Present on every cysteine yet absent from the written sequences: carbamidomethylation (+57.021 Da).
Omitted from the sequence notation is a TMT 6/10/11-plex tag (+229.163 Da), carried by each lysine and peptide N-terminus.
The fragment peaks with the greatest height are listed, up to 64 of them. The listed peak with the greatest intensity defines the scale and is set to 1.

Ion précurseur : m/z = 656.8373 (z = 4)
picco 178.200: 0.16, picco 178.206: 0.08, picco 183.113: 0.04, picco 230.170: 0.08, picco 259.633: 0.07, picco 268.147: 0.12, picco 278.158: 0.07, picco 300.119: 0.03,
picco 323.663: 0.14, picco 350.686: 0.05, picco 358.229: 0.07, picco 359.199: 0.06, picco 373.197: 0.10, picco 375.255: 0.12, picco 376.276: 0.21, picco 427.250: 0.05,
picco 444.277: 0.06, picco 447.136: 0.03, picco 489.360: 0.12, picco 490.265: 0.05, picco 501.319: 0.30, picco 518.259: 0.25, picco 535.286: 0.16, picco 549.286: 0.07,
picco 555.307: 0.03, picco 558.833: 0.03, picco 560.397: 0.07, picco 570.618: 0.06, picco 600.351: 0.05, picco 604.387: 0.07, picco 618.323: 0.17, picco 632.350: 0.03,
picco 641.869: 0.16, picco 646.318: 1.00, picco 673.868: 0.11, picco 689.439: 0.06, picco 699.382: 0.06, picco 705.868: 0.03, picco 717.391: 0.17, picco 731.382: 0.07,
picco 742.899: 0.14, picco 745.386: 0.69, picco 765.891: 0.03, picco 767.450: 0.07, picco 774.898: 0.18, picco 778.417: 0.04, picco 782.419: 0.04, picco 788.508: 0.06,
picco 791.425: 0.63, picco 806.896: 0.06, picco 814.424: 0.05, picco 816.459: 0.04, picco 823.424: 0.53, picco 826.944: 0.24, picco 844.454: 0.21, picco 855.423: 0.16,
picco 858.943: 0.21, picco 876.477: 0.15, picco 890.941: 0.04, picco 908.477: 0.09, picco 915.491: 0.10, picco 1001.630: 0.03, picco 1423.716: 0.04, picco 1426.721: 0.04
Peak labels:
230.170  tag ion
300.119  internal-PSD
358.229  b2
376.276  y1
489.360  y2
490.265  a3
501.319  y7^2
518.259  b3
558.833  y8^2
560.397  y3
570.618  y13^3
600.351  y9-CH4SO^2
618.323  a4
632.350  y9^2
646.318  b4
673.868  y10-CH4SO^2
689.439  y4
705.868  y10^2
717.391  a5
745.386  b5
774.898  y12-CH4SO^2
788.508  y5
806.896  y12^2
816.459  a6
823.424  y13-CH4SO^2
844.454  b6
855.423  y13^2
858.943  y14-CH4SO^2
890.941  y14^2
915.491  b7
1001.630  y7
Peptide: AGCQVVAPSDM[Oxidation]M[Oxidation]DGRVEAIK
Assignment confidence: firm
PTMs: oxidation on M11 and oxidation on M12 | Chemical formula: C103[13C]8H188N28[15N]2O36S3 | Calculated mass: 2623.3174 Da | Error: +1.0 ppm | Cleavages seen: 16 of 19

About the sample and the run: Organism of origin: Mus musculus. Recorded for this sample: run type: fraction series; material: liver; genotype: Hlcs floxed; time: 24 h fasted; tmt mix: eGFP-injected control and iCre-injected Hlcs liver knockout; fraction: 16. Proteins were digested with trypsin. Spectra were acquired by HCD fragmentation; the instrument was Orbitrap Fusion Lumos.